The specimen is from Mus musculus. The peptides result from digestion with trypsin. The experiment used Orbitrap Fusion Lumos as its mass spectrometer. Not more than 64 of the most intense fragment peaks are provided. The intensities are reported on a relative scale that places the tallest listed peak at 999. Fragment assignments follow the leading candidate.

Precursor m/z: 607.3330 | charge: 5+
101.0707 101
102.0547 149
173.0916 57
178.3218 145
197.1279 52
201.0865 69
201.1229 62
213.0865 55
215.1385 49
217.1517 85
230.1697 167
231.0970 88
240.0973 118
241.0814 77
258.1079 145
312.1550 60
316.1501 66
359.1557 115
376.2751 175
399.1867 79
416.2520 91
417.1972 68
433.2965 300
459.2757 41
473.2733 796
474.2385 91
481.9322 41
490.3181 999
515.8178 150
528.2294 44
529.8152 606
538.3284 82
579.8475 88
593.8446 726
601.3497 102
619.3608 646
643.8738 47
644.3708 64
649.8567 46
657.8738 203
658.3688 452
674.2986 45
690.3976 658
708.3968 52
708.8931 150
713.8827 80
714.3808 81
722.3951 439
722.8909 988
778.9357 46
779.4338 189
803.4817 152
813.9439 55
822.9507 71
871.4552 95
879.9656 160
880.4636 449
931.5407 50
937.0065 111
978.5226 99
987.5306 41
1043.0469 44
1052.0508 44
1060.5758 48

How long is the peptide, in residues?
Peptide length = 21 residues.

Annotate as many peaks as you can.
y1 +K(tmt) 376.2751; y2 +G 433.2965; y2^2 217.1517; y3 +G 490.3181; y4 +E 619.3608; y5 +A 690.3976; y6 +I 803.4817; y7 +Q 931.5407; y8 +E 1060.5758; b2 +(tmt)-EN(deam) 474.2385; b3^2 +K(tmt) 416.2520; b4^2 +N 473.2733; b5^2 +L 529.8152; b6^2 +Q 593.8446; b7^2 +Q 657.8738; b8^2 +E 722.3951; b9^2 +I 778.9357; b11^2 +SD 879.9656; y4-H2O 601.3497; b8-NH3^2 713.8827; b10-NH3^2 813.9439; b11-NH3^2 871.4552; b13-NH3^2 978.5226; b14-NH3^2 1043.0469; int(AE-CO) 173.0916; int(LT-H2O) 197.1279; int(AE) 201.0865; int(IS) 201.1229; int(TE-H2O) 213.0865; int(LT) 215.1385; int(TE) 231.0970; int(QE-H2O) 240.0973; int(QE) 258.1079; int(ISD) 316.1501; int(TEQ) 359.1557; int(SDLT) 417.1972; immonium Q 101.0707; immonium E 102.0547; whole tag 230.1697; b8-NH3^2 13C 714.3808

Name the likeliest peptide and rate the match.
(tmt)-EN(deam)K(tmt)NLQQEISDLTEQIAEGGK(tmt) [95%]

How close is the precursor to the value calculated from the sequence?
The expected m/z is 607.3329, making the error +0.1 ppm.

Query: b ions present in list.
b2, b3, b4, b5, b6, b7, b8, b9 and b11.

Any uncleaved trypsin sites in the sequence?
1 in total, after K3.

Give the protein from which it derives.
Myosin-2 (Myh2, G3UW82), residues 1508 to 1528 (not unique: other genes encoding it, 3).